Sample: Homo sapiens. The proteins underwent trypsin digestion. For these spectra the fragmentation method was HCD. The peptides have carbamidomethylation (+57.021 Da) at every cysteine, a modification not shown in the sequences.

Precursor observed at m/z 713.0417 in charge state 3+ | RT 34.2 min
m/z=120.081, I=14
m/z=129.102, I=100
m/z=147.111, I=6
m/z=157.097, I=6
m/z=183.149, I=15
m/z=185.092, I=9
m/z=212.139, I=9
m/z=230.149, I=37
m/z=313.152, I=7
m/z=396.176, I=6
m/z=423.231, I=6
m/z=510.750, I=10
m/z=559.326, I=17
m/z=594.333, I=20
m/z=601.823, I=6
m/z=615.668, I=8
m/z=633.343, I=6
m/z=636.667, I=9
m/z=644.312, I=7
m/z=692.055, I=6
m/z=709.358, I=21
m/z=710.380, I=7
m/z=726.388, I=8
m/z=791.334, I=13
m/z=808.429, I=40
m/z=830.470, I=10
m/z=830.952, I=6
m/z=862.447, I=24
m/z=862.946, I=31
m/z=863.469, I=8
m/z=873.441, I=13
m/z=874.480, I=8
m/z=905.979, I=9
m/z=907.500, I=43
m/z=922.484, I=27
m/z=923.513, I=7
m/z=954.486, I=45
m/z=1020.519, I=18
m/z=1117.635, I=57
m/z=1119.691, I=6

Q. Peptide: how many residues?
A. Residues: 18.

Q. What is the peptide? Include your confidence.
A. TKPSPSQFM[+15.9949]PLVVDYRQK - 99%

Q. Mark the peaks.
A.
- y1-H2O, 129.10
- y9, 1117.64
- y16^2, 954.49
- y7, 907.50
- y6, 808.43
- b2, 230.15
- y14^2 isotope, 862.95
- y16-CH4SO^2, 922.48
- y14^2, 862.45
- y5, 709.36
- y4, 594.33
- y9^2, 559.33
- immonium F, 120.08
- b8, 873.44
- b9^2, 510.75
- internal-PS, 185.09
- y15^2, 905.98
- b2-H2O, 212.14
- b7, 726.39
- internal-PSQ, 313.15
- y1, 147.11
- internal-PS-CO, 157.10